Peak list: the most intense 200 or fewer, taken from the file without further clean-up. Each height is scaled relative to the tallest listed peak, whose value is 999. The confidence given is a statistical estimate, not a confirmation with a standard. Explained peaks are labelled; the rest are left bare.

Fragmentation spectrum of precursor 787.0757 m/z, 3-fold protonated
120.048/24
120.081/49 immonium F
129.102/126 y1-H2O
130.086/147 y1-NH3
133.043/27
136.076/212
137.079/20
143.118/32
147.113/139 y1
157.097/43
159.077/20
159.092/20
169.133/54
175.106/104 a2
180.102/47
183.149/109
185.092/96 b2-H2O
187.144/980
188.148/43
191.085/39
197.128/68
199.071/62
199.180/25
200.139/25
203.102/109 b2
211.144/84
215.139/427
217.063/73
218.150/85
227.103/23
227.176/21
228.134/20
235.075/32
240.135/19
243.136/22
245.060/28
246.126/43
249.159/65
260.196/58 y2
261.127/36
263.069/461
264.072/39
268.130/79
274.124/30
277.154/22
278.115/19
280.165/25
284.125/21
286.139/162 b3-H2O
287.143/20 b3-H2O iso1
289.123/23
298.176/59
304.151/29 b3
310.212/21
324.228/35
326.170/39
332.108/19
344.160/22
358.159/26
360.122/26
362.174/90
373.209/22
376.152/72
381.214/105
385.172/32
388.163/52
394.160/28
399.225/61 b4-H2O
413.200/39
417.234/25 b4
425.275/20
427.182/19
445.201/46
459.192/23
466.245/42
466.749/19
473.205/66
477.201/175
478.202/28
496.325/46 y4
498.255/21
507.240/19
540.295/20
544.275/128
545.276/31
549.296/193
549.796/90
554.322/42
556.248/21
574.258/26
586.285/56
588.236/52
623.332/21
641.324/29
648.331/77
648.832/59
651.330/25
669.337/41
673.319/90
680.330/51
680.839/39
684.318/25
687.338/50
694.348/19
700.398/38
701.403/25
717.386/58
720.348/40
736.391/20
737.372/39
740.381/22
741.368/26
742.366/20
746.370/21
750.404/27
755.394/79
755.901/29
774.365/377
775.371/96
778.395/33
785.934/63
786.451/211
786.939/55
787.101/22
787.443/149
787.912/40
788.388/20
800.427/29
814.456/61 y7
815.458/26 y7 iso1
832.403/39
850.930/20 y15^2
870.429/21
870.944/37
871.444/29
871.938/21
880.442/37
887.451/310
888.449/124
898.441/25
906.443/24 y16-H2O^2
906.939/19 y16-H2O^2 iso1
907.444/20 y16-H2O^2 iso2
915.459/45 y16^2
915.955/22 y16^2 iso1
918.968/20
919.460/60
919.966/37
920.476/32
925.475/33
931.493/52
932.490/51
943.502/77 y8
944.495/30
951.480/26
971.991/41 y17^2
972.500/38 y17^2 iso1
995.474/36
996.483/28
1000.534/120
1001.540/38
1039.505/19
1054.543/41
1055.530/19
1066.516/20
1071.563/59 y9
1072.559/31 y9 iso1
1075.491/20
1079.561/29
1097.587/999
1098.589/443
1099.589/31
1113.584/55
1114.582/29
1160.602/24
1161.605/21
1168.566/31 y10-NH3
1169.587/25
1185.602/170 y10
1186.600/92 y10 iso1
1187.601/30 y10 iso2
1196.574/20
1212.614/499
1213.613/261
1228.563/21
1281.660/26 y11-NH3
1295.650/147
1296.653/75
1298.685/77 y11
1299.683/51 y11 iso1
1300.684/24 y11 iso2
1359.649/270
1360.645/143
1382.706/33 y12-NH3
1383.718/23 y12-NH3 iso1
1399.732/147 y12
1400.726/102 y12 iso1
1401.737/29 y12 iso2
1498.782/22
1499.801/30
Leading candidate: TTTLLEDSVTLNQENGFHVLK
Match confidence: confident
Next best: none close
Modified residues: none
Theoretical neutral mass: 2358.2067 Da
Error: -0.6 ppm
Bond coverage: 14 of 20
Protein match: Complement component c3b, tandem duplicate 1 (LOC127354096, A0A8C4GSL5)
Protein positions: 97-117
Organism: Dicentrarchus labrax
Looks chimeric with: TLM[+15.9949]DPIITEYYAK (2+), giving b2 215.14, y2 218.15, b3 362.17, y3 381.21, b4 477.20, y4 544.28, b5 574.26, y5 673.32, b6 687.34, y6 774.37, b7 800.43, y7 887.45, y8 1000.53, y9 1097.59, y10 1212.61, y11 1359.65

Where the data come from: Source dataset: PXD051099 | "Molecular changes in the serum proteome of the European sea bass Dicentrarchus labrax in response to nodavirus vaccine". Taxon: Dicentrarchus labrax. Recorded for this sample: material: blood serum. Proteins were digested with trypsin. These spectra were measured on Orbitrap Exploris 480.